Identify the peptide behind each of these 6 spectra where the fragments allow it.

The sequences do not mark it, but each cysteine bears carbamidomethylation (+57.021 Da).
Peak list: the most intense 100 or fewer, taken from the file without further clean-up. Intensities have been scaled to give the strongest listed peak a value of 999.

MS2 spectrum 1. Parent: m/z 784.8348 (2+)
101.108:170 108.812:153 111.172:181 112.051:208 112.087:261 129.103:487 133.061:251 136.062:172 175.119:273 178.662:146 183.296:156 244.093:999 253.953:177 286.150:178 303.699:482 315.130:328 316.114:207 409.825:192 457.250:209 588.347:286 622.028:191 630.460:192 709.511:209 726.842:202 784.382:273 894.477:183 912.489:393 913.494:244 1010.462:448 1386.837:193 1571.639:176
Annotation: no ion series assigned
Top candidate: no confident match

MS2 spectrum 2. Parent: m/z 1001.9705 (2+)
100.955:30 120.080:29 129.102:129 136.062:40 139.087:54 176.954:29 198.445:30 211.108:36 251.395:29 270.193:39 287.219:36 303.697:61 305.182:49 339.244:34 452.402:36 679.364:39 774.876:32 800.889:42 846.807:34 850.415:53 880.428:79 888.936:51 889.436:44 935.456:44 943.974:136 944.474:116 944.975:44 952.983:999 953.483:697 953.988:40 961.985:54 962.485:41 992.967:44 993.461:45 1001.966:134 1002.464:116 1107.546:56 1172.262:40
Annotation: no ion series assigned
Top candidate: no confident match

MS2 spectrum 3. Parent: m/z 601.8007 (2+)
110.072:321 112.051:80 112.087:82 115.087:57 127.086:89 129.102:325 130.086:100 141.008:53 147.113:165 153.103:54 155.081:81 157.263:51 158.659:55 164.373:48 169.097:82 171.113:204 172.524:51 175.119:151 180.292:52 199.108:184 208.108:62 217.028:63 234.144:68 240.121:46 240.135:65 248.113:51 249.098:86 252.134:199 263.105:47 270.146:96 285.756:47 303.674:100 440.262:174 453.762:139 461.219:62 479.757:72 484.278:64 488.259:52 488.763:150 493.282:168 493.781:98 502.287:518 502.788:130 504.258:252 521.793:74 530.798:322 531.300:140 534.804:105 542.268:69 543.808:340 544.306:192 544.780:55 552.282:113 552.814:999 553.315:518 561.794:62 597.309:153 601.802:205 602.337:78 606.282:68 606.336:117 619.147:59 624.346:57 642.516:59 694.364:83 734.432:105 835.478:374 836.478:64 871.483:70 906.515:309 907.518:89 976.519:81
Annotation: 147.113 y(1); 234.144 y(2); 199.108 b(2); 270.146 b(3); 129.102 y(1)-H2O; 130.086 y(1)-NH3; 606.336 y(5)-H3PO4; 303.674 y(5)-H3PO4++; 734.432 y(6)-H3PO4; 835.478 y(7)-H3PO4; 906.515 y(8)-H3PO4; 453.762 y(8)-H3PO4++; 502.287 y(9)-H3PO4++; 542.268 y(9)-H2O++; 252.134 b(3)-H2O; 871.483 b(8)-H3PO4; 479.757 b(9)-H3PO4++; 171.113 a(2); 552.814 prec-H3PO4++; 601.802 prec++; 169.097 internal PA; 112.087 imm. R-NH3; 502.788 y(9)-H3PO4++ isotope; 553.315 prec-H3PO4++ isotope; 836.478 y(7)-H3PO4 isotope; 907.518 y(8)-H3PO4 isotope
Top candidate: TPATKRS(+79.97)FSK [80%]; or TPAT(+79.97)KRSFSK [10%]; or TPATKRSFS(+79.97)K [10%]
Protein match: Eukaryotic translation initiation factor 4 gamma 1 (EIF4G1, Q04637)

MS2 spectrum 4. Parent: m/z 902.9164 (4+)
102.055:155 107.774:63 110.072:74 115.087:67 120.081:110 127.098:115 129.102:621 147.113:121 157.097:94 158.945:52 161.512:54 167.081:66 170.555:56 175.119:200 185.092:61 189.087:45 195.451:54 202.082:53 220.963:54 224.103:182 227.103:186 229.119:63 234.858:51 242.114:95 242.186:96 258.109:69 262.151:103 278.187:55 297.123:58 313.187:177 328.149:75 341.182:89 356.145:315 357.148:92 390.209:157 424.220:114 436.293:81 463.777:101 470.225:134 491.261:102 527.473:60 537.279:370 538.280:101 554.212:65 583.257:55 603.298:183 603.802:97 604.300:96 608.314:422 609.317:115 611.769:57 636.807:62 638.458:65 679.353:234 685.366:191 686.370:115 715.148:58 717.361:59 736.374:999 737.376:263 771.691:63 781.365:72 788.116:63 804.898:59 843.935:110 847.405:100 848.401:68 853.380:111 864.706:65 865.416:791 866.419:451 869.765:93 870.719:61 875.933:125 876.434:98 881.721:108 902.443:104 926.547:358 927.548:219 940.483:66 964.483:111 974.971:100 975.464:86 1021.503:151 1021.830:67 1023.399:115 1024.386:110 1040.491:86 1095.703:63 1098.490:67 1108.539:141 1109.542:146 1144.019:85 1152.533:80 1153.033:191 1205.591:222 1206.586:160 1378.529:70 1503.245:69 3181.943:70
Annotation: no ion series assigned
Top candidate: unidentified

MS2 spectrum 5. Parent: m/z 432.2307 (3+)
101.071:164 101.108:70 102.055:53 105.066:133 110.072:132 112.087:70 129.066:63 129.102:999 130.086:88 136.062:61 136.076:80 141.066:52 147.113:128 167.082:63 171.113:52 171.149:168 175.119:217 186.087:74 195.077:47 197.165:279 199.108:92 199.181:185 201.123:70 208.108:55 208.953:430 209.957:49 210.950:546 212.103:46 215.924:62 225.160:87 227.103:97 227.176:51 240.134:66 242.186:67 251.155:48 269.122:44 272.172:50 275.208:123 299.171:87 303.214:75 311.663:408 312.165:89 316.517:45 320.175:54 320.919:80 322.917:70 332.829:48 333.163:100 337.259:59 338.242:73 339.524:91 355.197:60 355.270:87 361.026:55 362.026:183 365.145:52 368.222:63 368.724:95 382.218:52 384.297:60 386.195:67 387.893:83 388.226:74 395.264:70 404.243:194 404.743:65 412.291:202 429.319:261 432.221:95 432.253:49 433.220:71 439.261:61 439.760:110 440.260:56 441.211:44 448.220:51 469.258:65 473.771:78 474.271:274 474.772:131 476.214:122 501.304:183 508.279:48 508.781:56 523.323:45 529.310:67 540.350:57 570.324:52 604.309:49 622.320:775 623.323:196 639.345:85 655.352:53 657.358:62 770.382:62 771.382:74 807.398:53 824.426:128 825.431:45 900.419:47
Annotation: 147.113 y(1); 275.208 y(2); 501.304 y(4); 251.155 y(4)++; 242.186 b(2); 355.270 b(3); 412.291 b(4); 540.350 b(5); 129.102 y(1)-H2O; 130.086 y(1)-NH3; 570.324 y(5)-H3PO4; 657.358 y(6)-H3PO4; 225.160 b(2)-NH3; 337.259 b(3)-H2O; 338.242 b(3)-NH3; 395.264 b(4)-NH3; 523.323 b(5)-NH3; 101.108 a(1); 384.297 a(4); 101.071 imm. Q; 102.055 imm. E
Top candidate: KILGQSS(+79.97)PEKK [90%]; or KILGQS(+79.97)SPEKK [10%]
Modifications: phosphorylation on S7 | Backbone bonds with an ion: 7 of 10 | Protein match: AT-rich interactive domain-containing protein 4A (ARID4A, P29374)

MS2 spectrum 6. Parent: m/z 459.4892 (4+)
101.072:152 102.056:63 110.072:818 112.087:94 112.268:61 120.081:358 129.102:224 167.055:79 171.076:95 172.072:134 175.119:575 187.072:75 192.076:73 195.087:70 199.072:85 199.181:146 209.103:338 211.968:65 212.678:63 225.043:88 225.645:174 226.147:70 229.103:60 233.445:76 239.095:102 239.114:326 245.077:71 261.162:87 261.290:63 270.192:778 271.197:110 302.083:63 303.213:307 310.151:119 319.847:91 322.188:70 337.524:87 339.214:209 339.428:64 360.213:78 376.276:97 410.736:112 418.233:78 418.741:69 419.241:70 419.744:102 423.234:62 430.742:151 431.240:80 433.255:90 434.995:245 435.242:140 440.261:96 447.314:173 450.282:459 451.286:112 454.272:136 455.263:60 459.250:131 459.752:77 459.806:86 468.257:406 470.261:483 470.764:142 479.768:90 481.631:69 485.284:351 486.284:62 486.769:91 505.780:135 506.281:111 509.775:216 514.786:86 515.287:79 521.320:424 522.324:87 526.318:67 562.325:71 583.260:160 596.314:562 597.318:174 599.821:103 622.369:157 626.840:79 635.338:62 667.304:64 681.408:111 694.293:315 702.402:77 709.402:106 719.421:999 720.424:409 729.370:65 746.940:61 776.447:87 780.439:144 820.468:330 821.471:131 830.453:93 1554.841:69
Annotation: 175.119 y(1); 303.213 y(2); 450.282 y(3); 225.645 y(3)++; 521.320 y(4); 261.162 y(4)++; 622.369 y(5); 719.421 y(6); 360.213 y(6)++; 820.468 y(7); 410.736 y(7)++; 319.847 y(8)+++; 514.786 y(9)++; 270.192 b(2); 694.293 b(5); 433.255 y(3)-NH3; 470.261 y(8)-H2O++; 505.780 y(9)-H2O++; 562.325 y(10)-H2O++; 626.840 y(11)-NH3++; 339.214 b(3)-H3PO4; 468.257 b(4)-H3PO4; 596.314 b(5)-H3PO4; 709.402 b(6)-H3PO4; 780.439 b(7)-H3PO4; 509.775 b(9)-H3PO4++; 434.995 prec-H3PO4++++; 209.103 internal AH; 239.114 internal HT; 310.151 internal AHT; 322.188 internal LAH; 423.234 internal LAHT; 101.072 imm. Q; 102.056 imm. E; 110.072 imm. H; 112.087 imm. R-NH3; 120.081 imm. F; 226.147 y(3)++ isotope; 271.197 b(2) isotope; 435.242 prec-H3PO4++++ isotope; 451.286 y(3) isotope; 470.764 y(8)-H2O++ isotope; 506.281 y(9)-H2O++ isotope; 515.287 y(9)++ isotope; 522.324 y(4) isotope; 597.318 b(5)-H3PO4 isotope; 720.424 y(6) isotope; 821.471 y(7) isotope
Top candidate: RLS(+79.97)EQLAHTPTAFKR [99%]
Modifications: phosphorylation on S3 | Backbone bonds with an ion: 11 of 14 | Protein match: Phosphatidylinositol 4-kinase beta (PI4KB, Q9UBF8)

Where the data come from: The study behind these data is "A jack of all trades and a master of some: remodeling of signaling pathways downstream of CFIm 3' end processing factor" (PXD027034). Sample origin: Homo sapiens. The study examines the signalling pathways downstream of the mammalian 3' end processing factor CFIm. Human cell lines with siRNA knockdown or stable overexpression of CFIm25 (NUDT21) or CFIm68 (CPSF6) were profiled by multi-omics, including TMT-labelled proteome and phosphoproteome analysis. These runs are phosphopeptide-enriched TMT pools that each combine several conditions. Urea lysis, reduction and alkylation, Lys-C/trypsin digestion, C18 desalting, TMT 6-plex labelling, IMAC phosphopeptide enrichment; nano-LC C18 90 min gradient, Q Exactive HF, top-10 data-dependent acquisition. Which instrument? Q Exactive HF.